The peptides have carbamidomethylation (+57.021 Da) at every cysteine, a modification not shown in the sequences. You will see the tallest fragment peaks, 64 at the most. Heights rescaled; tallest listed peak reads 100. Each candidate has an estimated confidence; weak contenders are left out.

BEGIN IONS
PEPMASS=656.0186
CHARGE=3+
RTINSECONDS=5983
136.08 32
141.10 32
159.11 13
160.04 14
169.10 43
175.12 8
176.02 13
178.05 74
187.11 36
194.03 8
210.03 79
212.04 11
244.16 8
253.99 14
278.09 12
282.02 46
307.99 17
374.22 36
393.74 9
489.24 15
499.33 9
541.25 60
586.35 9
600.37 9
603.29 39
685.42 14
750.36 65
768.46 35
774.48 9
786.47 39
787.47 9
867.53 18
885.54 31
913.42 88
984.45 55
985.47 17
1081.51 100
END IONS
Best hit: SVTKAVVTVPAYFNDAQR - almost certain, 99%
Molecular formula: C88H140N24O27 | Calculated mass: 1965.0320 Da | Mass error: +1.0 ppm | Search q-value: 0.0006 | Order not fixed by the main ion series: S1-V2, T3-V6, A16-Q17
What each peak is: 136.08 = immonium Y; 159.11 = a2; 169.10 = b2-H2O; 175.12 = y1; 187.11 = b2; 374.22 = y3; 393.74 = b8++; 489.24 = y4; 541.25 = y9++; 586.35 = b6; 603.29 = y5; 685.42 = b7; 750.36 = y6; 768.46 = b8-H2O; 786.47 = b8; 867.53 = b9-H2O; 885.54 = b9; 913.42 = y7; 984.45 = y8; 1081.51 = y9

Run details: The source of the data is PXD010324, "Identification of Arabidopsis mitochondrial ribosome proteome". Taxon: Arabidopsis thaliana. Conditions of this sample: material: purified mitochondria from flowers; dose: 100 mM KCl. The digesting enzyme was trypsin. Measured on Q Exactive.